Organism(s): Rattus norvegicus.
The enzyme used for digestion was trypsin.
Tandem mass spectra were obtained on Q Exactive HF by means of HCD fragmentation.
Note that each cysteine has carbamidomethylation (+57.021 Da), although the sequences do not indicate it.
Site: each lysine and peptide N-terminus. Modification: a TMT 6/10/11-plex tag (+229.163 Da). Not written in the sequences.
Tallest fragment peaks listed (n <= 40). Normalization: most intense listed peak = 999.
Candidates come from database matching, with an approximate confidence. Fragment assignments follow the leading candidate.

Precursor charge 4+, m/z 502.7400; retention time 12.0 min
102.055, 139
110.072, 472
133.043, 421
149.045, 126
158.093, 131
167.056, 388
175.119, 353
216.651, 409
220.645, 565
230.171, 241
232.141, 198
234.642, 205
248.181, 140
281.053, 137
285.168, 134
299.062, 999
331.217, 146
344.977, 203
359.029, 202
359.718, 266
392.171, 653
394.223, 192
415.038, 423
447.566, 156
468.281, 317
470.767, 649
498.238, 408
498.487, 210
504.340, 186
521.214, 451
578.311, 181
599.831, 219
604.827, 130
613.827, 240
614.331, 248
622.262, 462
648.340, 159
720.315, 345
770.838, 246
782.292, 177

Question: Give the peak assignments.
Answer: 175.119 -> y1; 232.141 -> y2; 392.171 -> y3; 521.214 -> y4; 622.262 -> y5; 782.292 -> y6; 720.315 -> y12(2+); 770.838 -> y13(2+); 331.217 -> b1; 468.281 -> b2; 234.642 -> b2(2+); 285.168 -> b3(2+); 578.311 -> b8(2+); 613.827 -> b9(2+); 158.093 -> y1-17; 604.827 -> b9-18(2+); 498.238 -> parent-18(4+); 498.487 -> parent-17(4+); 102.055 -> imm. E; 110.072 -> imm. H; 133.043 -> imm. C(cam); 230.171 -> cleaved tag; 614.331 -> b9(2+) iso1

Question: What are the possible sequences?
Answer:
- THTGERPFACTECGR	99%

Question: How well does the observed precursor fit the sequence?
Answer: That is an error of +2.7 ppm, since the calculated m/z is 502.7386.